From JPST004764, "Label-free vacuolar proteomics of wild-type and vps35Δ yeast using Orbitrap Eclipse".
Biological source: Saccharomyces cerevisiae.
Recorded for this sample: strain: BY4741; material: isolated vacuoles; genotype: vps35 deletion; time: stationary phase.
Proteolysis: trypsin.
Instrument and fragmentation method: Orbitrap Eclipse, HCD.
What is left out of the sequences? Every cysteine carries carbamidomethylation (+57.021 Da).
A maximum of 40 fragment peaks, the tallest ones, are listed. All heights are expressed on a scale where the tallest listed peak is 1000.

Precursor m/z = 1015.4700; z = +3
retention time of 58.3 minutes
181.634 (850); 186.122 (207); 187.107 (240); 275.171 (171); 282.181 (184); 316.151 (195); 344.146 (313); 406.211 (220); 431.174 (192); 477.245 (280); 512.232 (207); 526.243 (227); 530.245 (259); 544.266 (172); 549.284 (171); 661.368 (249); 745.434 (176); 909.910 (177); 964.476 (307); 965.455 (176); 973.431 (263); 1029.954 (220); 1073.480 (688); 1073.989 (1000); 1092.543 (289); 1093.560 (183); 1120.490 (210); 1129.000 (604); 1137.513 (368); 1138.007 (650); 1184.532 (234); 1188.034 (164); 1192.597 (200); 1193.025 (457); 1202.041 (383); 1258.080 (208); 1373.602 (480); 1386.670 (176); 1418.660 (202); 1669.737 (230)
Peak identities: 275.171 = y(2); 406.211 = y(3); 477.245 = y(4); 661.368 = y(6); 964.476 = y(9); 1092.543 = y(10); 973.431 = y(17)^2; 1029.954 = y(18)^2; 1073.480 = y(19)^2; 1137.513 = y(20)^2; 1258.080 = y(22)^2; 187.107 = b(2); 530.245 = b(5); 1669.737 = y(15)-H2O; 1129.000 = y(20)-NH3^2; 1193.025 = y(21)-NH3^2; 282.181 = b(3)-H2O; 512.232 = b(5)-H2O; 316.151 = internal SLD; 344.146 = internal LDD; 431.174 = internal SLDD; 1073.989 = y(19)^2 iso1; 1138.007 = y(20)^2 iso1
Likeliest peptide: VSLDDLQQSIEEDEDHVQSTDIAAMQK
Estimated confidence: 90%
Other possibilities: n/a
Formula: C125H202N34O52S; Calculated mass: 3043.3928 Da; Explained intensity: 64%; From protein: Elongation factor 1-beta (EFB1, P32471); Measured neutral mass: 3043.388 Da; Order taken from the database: V1-S2, L3-D5, L6-Q7, E11-V17, S19-D21, I22-A23, Q26-K27